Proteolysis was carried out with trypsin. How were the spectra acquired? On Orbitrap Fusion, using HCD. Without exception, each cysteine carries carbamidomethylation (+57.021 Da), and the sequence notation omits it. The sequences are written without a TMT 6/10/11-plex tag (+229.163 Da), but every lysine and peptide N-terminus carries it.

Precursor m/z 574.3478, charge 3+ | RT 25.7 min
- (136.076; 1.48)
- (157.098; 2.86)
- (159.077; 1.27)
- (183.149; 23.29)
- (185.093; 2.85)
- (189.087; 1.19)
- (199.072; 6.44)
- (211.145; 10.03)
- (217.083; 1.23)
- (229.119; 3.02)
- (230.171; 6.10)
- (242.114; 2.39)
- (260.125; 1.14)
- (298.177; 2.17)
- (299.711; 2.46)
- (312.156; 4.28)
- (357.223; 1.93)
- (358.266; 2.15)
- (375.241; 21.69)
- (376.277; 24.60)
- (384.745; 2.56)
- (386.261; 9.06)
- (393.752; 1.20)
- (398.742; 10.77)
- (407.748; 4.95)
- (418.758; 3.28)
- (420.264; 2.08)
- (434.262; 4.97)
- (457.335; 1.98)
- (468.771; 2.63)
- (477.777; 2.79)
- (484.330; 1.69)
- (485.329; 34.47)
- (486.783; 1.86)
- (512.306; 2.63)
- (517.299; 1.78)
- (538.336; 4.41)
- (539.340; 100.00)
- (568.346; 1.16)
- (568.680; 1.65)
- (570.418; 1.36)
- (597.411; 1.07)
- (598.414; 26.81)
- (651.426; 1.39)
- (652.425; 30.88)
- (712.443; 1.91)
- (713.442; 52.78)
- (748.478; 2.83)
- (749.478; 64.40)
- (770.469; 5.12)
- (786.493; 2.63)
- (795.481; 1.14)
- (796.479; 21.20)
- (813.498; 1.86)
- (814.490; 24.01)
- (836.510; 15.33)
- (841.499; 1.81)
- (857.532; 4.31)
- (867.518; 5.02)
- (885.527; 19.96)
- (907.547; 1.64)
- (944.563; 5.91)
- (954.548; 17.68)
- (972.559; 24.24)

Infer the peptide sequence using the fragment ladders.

The precursor at m/z 574.3478, charge 3+, has a neutral mass of 1720.022 Da.

y ladder from the C-terminus, baseline water + proton = 19.018:
y1 376.277: +357.259 = K(+229.16)
y2 539.340: +163.063 = Y
y3 652.425: +113.085 = L/I
y4 749.478: +97.053 = P
y5 836.510: +87.032 = S
y6 907.547: +71.037 = A
From the last y ion up to MH+: 813.48 = a stretch of undetermined residues

b series, N-terminal end first, starting from the mass of a proton (1.007):
b? 386.261: +385.254 = a gap that fits R, or G + V, after taking off the terminal +229.16 (order open)
b? 485.329: +99.068 = V
b? 598.414: +113.085 = L/I
b? 713.442: +115.028 = possibly D
b? 814.490: +101.048 = T
b? 885.527: +71.037 = A
b? 972.559: +87.032 = S

The steps fix [gap 385.254]VL[gap 115.028]TASPLYK, where a mass stands for residues that they leave open. Mass does not tell L from I, so L stands for either.

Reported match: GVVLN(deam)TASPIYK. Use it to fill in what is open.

- (tmt)-GV: calculated 385.253, observed 385.254
- N(deam): calculated 115.027, observed 115.028
Calculated mass 1720.018 Da; observed 1720.022 Da.

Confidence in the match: 0.99
Fragment matches: {"539.340": "y2", "749.478": "y4", "713.442": "b5", "485.329": "b3", "652.425": "y3", "598.414": "b4", "376.277": "y1", "972.559": "b8", "814.490": "b6", "183.149": "int. PI-CO", "375.241": "y4²⁺", "796.479": "b6-H2O", "885.527": "b7", "954.548": "b8-H2O", "836.510": "y5", "211.145": "int. PI", "386.261": "b2", "199.072": "int. N(deam)T-H2O", "230.171": "whole tag", "944.563": "a8", "867.518": "b7-H2O", "857.532": "a7", "418.758": "y5²⁺", "229.119": "int. LN(deam)", "157.098": "int. SP-CO", "185.093": "int. SP", "786.493": "a6", "242.114": "int. TAS-H2O", "298.177": "int. SPI", "358.266": "a2", "457.335": "a3", "568.680": "precursor-H2O³⁺ iso1", "907.547": "y6", "136.076": "immonium Y", "570.418": "a4", "159.077": "int. AS", "217.083": "int. N(deam)T", "189.087": "int. N(deam)T-CO", "568.346": "precursor-H2O³⁺", "260.125": "int. TAS"}